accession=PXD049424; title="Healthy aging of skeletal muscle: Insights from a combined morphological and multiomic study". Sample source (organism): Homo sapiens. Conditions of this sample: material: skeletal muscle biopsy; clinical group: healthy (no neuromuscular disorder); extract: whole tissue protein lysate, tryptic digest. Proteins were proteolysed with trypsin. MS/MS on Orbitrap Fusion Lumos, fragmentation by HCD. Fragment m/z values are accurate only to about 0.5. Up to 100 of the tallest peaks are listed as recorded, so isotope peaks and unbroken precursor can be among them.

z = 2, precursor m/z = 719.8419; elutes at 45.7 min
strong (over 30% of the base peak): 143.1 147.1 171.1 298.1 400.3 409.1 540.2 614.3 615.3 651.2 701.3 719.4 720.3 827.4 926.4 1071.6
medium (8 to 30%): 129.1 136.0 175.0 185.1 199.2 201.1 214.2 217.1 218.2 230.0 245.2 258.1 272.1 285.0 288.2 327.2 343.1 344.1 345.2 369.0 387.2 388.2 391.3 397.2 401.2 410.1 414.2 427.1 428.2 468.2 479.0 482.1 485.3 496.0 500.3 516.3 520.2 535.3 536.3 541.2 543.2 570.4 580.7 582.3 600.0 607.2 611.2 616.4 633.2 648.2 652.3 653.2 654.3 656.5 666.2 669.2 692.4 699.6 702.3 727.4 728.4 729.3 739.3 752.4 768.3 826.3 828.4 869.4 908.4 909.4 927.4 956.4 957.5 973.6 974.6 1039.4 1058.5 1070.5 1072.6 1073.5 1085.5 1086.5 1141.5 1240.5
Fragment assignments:
mz,ion
129.1,y1-18
143.1,a2
147.1,y1
171.1,b2
298.1,y2
400.3,b4
401.2,b4+i
409.1,y3-18
427.1,y3
485.3,a5
520.2,y9^2
540.2,y4
541.2,y4+i
570.4,b6
651.2,y5-18
652.3,y5-18+i
669.2,y5
752.4,b8-18
768.3,y6
869.4,y7
908.4,y8-18
926.4,y8
927.4,y8+i
1039.4,y9
1141.5,b11
Ranked matches:
#1 AVNDLGTVEIEC(triox)K | 90%
Modifications: trioxidation on C12 | Formula: C58H99N15O25S | Backbone bonds with an ion: 10 of 12 | Source protein: Myosin-binding protein C, slow-type (MYBPC1, Q00872) | Residues: 1121-1133 | Precursor neutral mass: 1437.669 Da | Order not shown by the fragments: A1-V2, N3-D4